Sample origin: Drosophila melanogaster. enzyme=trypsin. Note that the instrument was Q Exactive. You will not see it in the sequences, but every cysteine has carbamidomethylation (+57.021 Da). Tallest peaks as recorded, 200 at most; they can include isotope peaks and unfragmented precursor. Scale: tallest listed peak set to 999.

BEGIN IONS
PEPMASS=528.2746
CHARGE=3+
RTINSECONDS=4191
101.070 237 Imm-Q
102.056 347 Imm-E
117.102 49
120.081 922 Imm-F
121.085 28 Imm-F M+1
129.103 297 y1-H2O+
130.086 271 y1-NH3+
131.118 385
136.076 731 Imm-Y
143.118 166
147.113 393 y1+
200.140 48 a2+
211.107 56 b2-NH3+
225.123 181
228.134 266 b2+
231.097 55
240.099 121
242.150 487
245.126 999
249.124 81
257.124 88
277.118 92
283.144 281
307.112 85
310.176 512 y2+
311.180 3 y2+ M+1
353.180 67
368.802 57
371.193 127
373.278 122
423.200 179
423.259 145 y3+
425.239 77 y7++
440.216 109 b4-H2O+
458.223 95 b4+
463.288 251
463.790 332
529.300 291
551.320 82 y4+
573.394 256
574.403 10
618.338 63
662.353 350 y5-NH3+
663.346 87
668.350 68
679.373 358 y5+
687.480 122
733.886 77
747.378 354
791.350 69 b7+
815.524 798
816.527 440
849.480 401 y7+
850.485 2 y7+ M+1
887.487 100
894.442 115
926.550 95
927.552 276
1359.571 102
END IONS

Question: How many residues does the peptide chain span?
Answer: A total of 13 residues.

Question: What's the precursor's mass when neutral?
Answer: Take the m/z, subtract 1.00728, multiply what remains by 3, and you get 1581.802 Da.

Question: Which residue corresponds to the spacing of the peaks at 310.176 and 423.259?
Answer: A difference of 113.083 is observed; it matches leucine or isoleucine (L/I), residue mass 113.084.

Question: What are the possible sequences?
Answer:
1. VQTEFEGLQQLYK: 0.99

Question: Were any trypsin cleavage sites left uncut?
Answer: None were missed.

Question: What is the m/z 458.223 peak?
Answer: The signal at m/z 458.223 corresponds to b4+, namely the first 4 residues (VQTE), charge 1+.

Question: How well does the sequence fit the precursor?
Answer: m/z calculated: 528.2752. Resulting error: -1.2 ppm.

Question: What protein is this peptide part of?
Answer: Dynein-1, subspecies f (Dhc98D, Q9VAV5), residues 1798 to 1810.